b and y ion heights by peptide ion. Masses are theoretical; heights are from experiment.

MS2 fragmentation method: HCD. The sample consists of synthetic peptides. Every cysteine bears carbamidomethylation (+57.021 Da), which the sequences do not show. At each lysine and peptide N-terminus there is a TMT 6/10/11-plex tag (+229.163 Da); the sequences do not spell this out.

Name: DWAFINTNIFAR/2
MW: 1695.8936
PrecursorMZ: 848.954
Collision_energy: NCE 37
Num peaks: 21
175.119 45 y1
246.156 8 y2
345.197 100 b1
393.224 12 y3
506.309 8 y4
531.276 39 b2
602.314 51 b3
620.352 8 y5
721.399 20 y6
749.382 75 b4
835.442 25 y7
862.466 43 b5
948.526 25 y8
976.509 20 b6
1077.557 8 b7
1095.595 37 y9
1166.632 35 y10
1191.600 22 b8
1304.684 8 b9
1352.711 59 y11
1522.789 8 b11

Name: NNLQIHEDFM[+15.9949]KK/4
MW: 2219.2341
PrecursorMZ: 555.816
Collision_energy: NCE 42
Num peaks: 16
344.213 15 b1
367.270 10 y2++
376.276 15 y1
440.788 1 y3++
458.256 100 b2
470.260 3 y7+++
475.274 11 b6++
514.322 5 y4++
571.340 51 b3
571.836 5 y5++
597.309 12 b8++
636.357 6 y6++
699.399 68 b4
704.887 4 y7++
733.534 1 y2
812.483 22 b5

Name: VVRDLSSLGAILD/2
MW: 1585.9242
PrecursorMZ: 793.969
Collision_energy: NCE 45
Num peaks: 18
134.045 1 y1
247.129 14 y2
329.239 17 b1
428.307 12 b2
450.279 6 b6++
493.795 27 b7++
550.337 20 b8++
578.848 100 b9++
584.408 7 b3
614.367 19 b10++
670.909 1 b11++
699.435 9 b4
812.519 1 b5
899.551 3 b6
986.583 8 b7
1099.667 3 b8
1156.689 26 b9
1227.726 12 b10

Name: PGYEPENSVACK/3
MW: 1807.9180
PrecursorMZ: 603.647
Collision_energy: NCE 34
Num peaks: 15
268.657 3 y2++
304.175 2 y3++
376.276 22 y1
536.306 41 y2
547.308 12 b3
567.295 13 y8++
607.344 100 y3
676.350 39 b4
706.412 24 y4
793.444 22 y5
902.446 3 b6
907.487 18 y6
1016.489 1 b7
1036.529 4 y7
1133.582 5 y8

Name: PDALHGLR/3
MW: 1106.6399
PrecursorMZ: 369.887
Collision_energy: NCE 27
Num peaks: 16
175.119 14 y1
241.645 100 y4++
288.203 4 y2
298.187 7 y5++
333.706 14 y6++
345.224 89 y3
382.219 10 b5++
410.729 4 b6++
442.250 54 b2
467.271 1 b7++
482.283 63 y4
513.287 81 b3
595.367 4 y5
626.371 50 b4
666.405 1 y6
781.432 2 y7

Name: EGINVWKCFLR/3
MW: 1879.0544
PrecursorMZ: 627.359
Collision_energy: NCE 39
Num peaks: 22
175.119 89 y1
288.203 7 y2
359.213 28 b1
416.234 22 b2
435.271 8 y3
476.784 4 y5++
529.318 30 b3
569.823 10 y6++
595.302 15 y4
619.357 12 y7++
643.387 100 b7++
676.379 17 y8++
723.402 31 b8++
732.921 6 y9++
742.430 30 b5
761.432 42 y10++
796.937 22 b9++
853.479 37 b10++
928.509 7 b6
952.560 7 y5
1138.639 9 y6
1351.751 2 y8

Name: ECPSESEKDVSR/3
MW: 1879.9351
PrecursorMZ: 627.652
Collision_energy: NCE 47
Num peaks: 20
175.119 69 y1
262.151 14 y2
359.213 61 b1
361.219 100 y3
417.256 7 y5++
476.246 14 y4
519.243 67 b2
525.293 6 y7++
616.296 5 b3
633.330 5 y9++
681.857 9 y10++
703.328 15 b4
760.869 19 b9++
761.872 15 y11++
832.371 14 b5
919.403 5 b6
1048.445 7 b7
1049.579 4 y7
1265.653 3 y9
1362.706 6 y10

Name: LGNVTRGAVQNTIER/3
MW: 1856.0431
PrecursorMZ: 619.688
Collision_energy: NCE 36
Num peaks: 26
175.119 100 y1
304.162 9 y2
343.254 12 b1
400.276 6 b2
417.246 6 y3
435.772 22 b6++
499.801 12 b8++
514.319 41 b3
518.293 9 y4
549.335 28 b9++
572.315 3 y10++
613.387 66 b4
622.839 3 y11++
632.336 22 y5
670.386 53 b11++
672.373 3 y12++
714.435 16 b5
720.910 75 b12++
729.395 6 y13++
757.905 44 y14++
760.395 41 y6
777.452 28 b13++
841.973 75 b14++
859.463 22 y7
930.500 9 y8
987.522 53 y9

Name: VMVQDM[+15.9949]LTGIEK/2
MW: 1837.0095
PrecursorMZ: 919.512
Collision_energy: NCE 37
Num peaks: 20
329.239 91 b1
376.276 78 y1
460.279 100 b2
505.318 51 y2
559.348 51 b3
618.402 16 y3
675.424 53 y4
687.406 26 b4
776.472 32 y5
802.433 74 b5
889.556 19 y6
949.468 4 b6
1036.591 3 y7
1062.552 3 b7
1151.618 2 y8
1163.600 2 b8
1220.622 2 b9
1279.677 2 y9
1378.745 1 y10
1509.785 1 y11

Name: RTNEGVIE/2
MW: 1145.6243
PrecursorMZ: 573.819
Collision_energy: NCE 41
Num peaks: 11
148.060 19 y1
261.145 19 y2
365.706 18 b4++
386.271 6 b1
394.217 100 b5++
443.751 38 b6++
500.293 11 b7++
601.362 5 b3
730.405 16 b4
787.426 71 b5
886.494 43 b6

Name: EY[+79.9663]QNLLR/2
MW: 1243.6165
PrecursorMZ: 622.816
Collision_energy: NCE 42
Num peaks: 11
175.119 100 y1
288.203 16 y2
359.213 22 b1
401.287 7 y3
515.330 6 y4
602.242 19 b2
643.389 5 y5
730.301 21 b3
844.344 59 b4
886.418 8 y6
957.428 11 b5

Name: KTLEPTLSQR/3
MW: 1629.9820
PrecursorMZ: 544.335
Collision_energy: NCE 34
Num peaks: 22
175.119 27 y1
294.218 11 b1++
303.178 2 y2
344.742 17 b2++
351.201 10 y6++
390.210 5 y3
401.284 26 b3++
465.805 100 b4++
503.294 4 y4
514.331 7 b5++
564.855 33 b6++
587.428 2 b1
604.341 5 y5
621.397 25 b7++
664.913 16 b8++
701.394 54 y6
728.942 14 b9++
801.560 1 b3
830.437 10 y7
930.602 6 b4
943.521 4 y8
1044.568 4 y9

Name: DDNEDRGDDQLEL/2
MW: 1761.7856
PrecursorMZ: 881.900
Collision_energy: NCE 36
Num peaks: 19
132.102 2 y1
261.145 2 y2
345.197 18 b1
460.224 27 b2
487.722 9 b6++
573.747 37 b8++
574.267 14 b3
595.270 9 y10++
631.260 100 b9++
695.289 23 b10++
703.310 11 b4
751.831 9 b11++
816.353 20 b12++
818.337 28 b5
945.464 16 y8
1060.491 6 y9
1261.513 3 b9
1303.576 8 y11
1418.603 5 y12